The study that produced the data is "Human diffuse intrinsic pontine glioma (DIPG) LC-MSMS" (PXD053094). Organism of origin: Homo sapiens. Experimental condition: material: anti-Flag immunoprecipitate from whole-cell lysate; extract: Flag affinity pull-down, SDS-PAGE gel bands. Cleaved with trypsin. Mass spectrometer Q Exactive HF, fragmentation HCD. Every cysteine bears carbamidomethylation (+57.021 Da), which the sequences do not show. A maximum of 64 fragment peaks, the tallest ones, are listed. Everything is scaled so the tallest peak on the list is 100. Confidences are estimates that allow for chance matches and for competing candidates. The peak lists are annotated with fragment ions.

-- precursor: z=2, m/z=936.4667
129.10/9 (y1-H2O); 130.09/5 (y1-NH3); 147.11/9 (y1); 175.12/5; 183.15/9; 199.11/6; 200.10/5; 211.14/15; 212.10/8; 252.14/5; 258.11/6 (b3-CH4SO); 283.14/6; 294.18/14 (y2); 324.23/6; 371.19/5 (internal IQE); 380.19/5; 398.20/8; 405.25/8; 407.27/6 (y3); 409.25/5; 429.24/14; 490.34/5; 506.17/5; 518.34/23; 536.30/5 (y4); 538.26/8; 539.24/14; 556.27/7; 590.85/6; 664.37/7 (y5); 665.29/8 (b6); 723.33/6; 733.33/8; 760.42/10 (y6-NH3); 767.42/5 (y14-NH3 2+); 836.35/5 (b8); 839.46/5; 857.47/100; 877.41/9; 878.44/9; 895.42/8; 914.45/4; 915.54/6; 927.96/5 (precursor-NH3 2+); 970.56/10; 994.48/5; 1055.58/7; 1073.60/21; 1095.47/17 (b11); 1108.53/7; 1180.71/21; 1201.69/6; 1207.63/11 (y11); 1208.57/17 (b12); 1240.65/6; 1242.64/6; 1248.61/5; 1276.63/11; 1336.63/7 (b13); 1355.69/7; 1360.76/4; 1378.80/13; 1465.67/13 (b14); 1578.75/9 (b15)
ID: M(+15.99)SST(-18.01)FIGNSTAIQELFK - 0.40; else M(+15.99)S(-18.01)STFIGNSTAIQELFK - 0.25; else M(+15.99)SS(-18.01)TFIGNSTAIQELFK - 0.25
Source protein: Tubulin beta-3 chain (TUBB3, Q13509)
Protein positions: 363-379
Organism: Homo sapiens
Observed mass: 1870.919 Da